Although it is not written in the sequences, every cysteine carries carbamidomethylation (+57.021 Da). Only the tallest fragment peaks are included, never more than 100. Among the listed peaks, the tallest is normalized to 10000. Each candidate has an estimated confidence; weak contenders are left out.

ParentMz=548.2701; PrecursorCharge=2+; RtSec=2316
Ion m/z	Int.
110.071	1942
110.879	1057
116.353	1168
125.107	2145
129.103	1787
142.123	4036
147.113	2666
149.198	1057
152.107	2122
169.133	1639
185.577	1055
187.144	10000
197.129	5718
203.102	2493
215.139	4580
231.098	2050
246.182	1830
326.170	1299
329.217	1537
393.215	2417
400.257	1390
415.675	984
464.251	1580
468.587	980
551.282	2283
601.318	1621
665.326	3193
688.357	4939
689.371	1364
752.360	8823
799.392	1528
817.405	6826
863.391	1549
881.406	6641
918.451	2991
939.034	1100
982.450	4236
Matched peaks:
m/z 129.103: y1-H2O+
m/z 147.113: y1+
m/z 187.144: a2+
m/z 197.129: b2-H2O+
m/z 203.102: int TE-CO
m/z 215.139: b2+
m/z 231.098: int TE
m/z 246.182: y2+
m/z 326.170: b3-H2O+
m/z 329.217: y3-CH4SO+
m/z 393.215: y3+
m/z 400.257: y4-CH4SO+
m/z 464.251: y4+
m/z 551.282: y5+
m/z 665.326: y6+
m/z 688.357: y7-CH4SO+
m/z 752.360: y7+
m/z 817.405: y8-CH4SO+
m/z 863.391: y8-H2O+
m/z 881.406: y8+
m/z 918.451: y9-CH4SO+
m/z 982.450: y9+
Top candidate: LTESNSAM(+15.99)VK, confident, 99%
Modifications: oxidation on M8
Elemental formula: C44H78N12O18S
Theoretical neutral mass: 1094.5278 Da
Precursor mass error: -1.9 ppm
Share of listed intensity explained: 77%
Protein's organism: Mus musculus
Precursor neutral mass: 1094.526 Da
Residues whose order the peaks leave open: none

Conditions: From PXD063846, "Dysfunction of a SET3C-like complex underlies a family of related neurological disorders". The sample was obtained from Mus musculus. The sample: strain: Flp-In T-REx 293; material: cells; genotype: TBLR1 knockout; treatment: bait: wild-type TBLR1-mCherry. Peptides were generated by digestion with trypsin. Fragmentation was carried out by HCD.